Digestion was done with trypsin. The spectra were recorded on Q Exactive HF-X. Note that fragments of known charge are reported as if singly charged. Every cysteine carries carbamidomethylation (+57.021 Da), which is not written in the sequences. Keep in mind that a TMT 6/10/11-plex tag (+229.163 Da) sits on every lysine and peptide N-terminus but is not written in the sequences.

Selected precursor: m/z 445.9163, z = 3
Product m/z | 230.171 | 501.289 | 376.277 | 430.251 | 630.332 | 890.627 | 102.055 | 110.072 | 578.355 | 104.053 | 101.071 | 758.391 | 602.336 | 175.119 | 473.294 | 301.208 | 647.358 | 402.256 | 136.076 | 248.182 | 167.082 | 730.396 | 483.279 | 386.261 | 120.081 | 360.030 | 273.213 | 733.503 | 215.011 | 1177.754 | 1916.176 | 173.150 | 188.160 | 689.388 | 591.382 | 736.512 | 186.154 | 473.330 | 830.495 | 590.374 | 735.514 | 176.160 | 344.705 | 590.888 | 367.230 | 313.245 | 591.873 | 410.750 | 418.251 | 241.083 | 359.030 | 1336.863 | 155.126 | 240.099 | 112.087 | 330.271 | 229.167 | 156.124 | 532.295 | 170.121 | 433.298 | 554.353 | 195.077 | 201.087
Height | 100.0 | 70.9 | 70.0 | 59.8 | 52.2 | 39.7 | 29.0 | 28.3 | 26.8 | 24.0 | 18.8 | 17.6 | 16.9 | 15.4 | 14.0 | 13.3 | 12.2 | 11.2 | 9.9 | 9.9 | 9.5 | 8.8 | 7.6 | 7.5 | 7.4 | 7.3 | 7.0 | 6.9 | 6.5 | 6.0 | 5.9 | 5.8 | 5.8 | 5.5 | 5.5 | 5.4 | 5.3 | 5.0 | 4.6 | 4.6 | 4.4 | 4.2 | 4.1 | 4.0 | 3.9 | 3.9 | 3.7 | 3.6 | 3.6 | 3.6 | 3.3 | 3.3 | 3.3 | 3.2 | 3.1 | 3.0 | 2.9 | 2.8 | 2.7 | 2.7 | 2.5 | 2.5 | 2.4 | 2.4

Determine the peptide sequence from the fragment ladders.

Precursor record: m/z 445.9163 | charge 3+ | neutral mass 1334.727 Da.

b-ion ladder, read starting at the N-terminus, from a single proton (1.007):
b1 301.208: +300.201 = A with the terminal +229.16
b2 430.251: +129.043 = E
b3 501.289: +71.038 = A
b4 630.332: +129.043 = E
b5 758.391: +128.059 = Q
From the final b ion to the whole peptide (MH+ minus water): 559.33 = an open gap

The steps fix AEAEQ<gap 559.33>, where a mass stands for residues that they leave open.

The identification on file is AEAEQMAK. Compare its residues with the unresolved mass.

559.33: MAK[+229.1629], 559.335 by calculation
Whole peptide: calculated 1334.727 Da, measured 1334.727.

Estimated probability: 99%
Assigned peaks:
376.277 → y1
578.355 → y3
301.208 → b1
430.251 → b2
501.289 → b3
630.332 → b4
758.391 → b5
689.388 → y4-NH3
483.279 → b3-H2O
273.213 → a1
402.256 → a2
473.294 → a3
602.336 → a4
730.396 → a5
201.087 → internal-EA
101.071 → imm Q
102.055 → imm E
104.053 → imm M
230.171 → cleaved tag